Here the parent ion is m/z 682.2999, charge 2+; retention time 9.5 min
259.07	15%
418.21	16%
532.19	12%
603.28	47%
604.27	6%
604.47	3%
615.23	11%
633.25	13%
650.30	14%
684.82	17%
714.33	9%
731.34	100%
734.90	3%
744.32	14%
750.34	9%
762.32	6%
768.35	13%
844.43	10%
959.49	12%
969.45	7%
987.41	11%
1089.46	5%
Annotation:
603.28,y5
731.34,y6
844.43,y7
633.25,b5
615.23,b5-H2O
768.35,b7-CH4SO
650.30,p-CH4SO++
Best candidate: EM[Oxidation]ENLQADNQR (90%)
Modified residues: oxidation on M2; Calculated mass: 1362.5834 Da; Error: +1.4 ppm; Share of listed intensity explained: 59%; Cleavages seen: 3 of 10

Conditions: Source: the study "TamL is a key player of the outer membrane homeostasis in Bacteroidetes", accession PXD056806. Organism: Flavobacterium johnsoniae. Sample details: medium: CYE medium. The peptides come from proteins digested with trypsin. The measurements were made on timsTOF Pro.